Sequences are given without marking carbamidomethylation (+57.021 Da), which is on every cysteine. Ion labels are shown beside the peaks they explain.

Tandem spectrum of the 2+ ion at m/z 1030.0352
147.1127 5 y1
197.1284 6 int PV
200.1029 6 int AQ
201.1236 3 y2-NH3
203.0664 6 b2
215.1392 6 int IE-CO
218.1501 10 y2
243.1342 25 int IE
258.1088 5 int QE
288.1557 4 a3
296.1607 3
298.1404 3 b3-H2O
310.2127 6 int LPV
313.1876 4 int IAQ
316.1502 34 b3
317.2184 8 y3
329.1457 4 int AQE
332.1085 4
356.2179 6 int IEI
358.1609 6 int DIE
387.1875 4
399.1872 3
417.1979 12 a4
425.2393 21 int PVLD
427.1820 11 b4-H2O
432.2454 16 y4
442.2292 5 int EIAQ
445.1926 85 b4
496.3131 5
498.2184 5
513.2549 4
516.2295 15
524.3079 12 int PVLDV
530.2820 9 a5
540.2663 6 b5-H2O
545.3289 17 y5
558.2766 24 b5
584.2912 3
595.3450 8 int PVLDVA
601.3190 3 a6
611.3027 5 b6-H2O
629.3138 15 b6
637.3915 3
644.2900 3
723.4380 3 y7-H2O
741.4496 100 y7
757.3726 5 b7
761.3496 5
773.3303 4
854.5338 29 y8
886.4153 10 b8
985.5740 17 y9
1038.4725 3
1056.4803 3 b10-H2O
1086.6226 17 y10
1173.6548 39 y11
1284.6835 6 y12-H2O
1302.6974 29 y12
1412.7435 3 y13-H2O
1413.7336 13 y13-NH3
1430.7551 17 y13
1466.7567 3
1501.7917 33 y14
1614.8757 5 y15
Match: SDIEIAQESTMLPVLDVAK - 99%
Mods: none; Theoretical neutral mass: 2058.0555 Da; Mass error: +0.2 ppm; Bond coverage: 16 of 18; Taxon: Dehalobacter restrictus; Neutral mass: 2058.056 Da; Order not shown by the fragments: S1-D2, P13-V14

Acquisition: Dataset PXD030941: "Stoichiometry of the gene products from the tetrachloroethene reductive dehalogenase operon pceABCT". The sample was obtained from Dehalobacter restrictus. Protein digestion was performed with trypsin. Acquired on Orbitrap Exploris 480 with HCD.